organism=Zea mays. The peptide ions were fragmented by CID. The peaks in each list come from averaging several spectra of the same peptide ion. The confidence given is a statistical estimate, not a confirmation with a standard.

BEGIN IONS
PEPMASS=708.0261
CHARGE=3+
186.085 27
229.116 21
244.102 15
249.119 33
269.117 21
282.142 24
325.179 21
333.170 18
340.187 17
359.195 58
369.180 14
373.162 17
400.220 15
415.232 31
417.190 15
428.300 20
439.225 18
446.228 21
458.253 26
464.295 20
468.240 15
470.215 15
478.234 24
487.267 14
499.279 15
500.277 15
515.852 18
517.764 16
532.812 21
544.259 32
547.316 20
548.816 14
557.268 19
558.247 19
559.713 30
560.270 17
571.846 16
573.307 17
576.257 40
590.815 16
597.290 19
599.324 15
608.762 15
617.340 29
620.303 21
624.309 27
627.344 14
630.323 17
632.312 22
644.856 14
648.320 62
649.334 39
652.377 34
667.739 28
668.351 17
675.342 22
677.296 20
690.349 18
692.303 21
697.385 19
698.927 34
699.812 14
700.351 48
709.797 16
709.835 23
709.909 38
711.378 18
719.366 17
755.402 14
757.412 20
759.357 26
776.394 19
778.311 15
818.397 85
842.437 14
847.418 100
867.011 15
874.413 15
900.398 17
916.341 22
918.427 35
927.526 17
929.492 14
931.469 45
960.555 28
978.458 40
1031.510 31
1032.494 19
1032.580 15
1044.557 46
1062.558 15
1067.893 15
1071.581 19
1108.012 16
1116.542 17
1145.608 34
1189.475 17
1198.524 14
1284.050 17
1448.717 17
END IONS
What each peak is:
ion	m/z
a_2	249.12
y_3	359.20
int. TSPS	373.16
int. GLLM	415.23
y_4	446.23
b_5-18	558.25
b_5	576.26
y_6-18	630.32
y_6	648.32
y_6 13C	649.33
b_6	675.34
y_7-17	759.36
y_7	776.39
y_8	847.42
b_8-18	900.40
b_8	918.43
y_9	978.46
b_9	1031.51
Peptide: EFVEAVWGLLMAQTTSPSR 0.99
Modified residues: none | Molecular formula: C95H148N24O29S | Calculated monoisotopic mass: 2121.0565 Da | Explained intensity: 27% | Stretches of unproven order: E1-A5, W7-G8, P17-R19